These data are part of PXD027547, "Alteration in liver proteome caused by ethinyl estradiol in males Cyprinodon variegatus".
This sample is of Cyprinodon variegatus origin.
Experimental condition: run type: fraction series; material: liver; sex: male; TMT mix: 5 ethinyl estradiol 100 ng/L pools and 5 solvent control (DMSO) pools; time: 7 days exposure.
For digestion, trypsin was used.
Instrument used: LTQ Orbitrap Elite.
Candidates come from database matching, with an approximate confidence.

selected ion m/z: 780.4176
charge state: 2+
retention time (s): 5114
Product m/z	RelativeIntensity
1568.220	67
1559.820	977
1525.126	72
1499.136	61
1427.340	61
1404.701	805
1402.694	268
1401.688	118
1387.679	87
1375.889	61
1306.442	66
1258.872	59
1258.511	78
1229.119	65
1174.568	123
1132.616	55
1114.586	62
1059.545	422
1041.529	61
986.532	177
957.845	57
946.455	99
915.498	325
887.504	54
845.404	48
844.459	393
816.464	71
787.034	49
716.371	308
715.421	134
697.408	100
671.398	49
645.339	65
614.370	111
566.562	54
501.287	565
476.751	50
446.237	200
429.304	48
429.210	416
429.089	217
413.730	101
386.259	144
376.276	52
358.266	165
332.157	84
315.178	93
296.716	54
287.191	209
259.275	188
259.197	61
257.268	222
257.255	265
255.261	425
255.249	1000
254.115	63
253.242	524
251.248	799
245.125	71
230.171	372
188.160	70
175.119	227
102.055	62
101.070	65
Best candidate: [TMT6plex]-GVDLTEAAQPSSR
Probability correct: 0.99
PTMs: a TMT 6/10/11-plex tag on the N-terminus; Precursor mass error: +3.4 ppm; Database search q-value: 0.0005
What each peak is:
101.070: immonium Q
102.055: immonium E
175.119: y1
230.171: tag ion
245.125: y2-NH3
259.197: a1
287.191: b1
332.157: y3-NH3
358.266: a2
386.259: b2
429.210: y4-NH3
446.237: y4
501.287: b3
614.370: b4
645.339: y6
697.408: b5-H2O
715.421: b5
716.371: y7
816.464: a6
844.459: b6
845.404: y8
887.504: a7
915.498: b7
946.455: y9
986.532: b8
1041.529: y10-H2O
1059.545: y10
1114.586: b9
1174.568: y11
1559.820: precursor